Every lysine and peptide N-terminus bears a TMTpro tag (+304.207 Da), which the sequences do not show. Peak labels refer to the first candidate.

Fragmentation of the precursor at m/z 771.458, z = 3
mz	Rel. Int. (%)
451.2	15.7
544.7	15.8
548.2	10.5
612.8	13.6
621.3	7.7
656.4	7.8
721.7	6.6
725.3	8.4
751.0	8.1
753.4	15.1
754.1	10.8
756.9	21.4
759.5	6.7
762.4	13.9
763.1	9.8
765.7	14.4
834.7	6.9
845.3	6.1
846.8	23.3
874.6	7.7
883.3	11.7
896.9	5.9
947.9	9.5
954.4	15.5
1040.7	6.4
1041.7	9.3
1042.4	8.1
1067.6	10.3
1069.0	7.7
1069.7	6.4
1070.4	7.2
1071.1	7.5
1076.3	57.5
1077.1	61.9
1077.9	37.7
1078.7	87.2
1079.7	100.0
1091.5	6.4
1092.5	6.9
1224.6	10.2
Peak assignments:
846.8: y13++
544.7: b7++
451.2: y1+
765.7: precursor-H2O+++
612.8: y9++
883.3: b14++
548.2: y2+
1224.6: y9+
763.1: y4+
947.9: y15++
621.3: b3+
1070.4: b7-H2O+
896.9: y14++
Proposed peptide: NTTPLTRPPPGLTNPK, probability 0.55
Observed mass: 2311.352 Da

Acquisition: The sample derives from Mus musculus. Sample conditions: strain: E14 embryonic stem cells, DPY30-mAID; material: cells; extract: immunoprecipitate; mixed conditions: vehicle (DMSO) 0 h and auxin 8 h; anti-RNA polymerase II and IgG control pull-downs. Proteolysis was carried out with trypsin. These are CID spectra acquired on Orbitrap Fusion Lumos. Fragment m/z values are accurate only to about 0.5.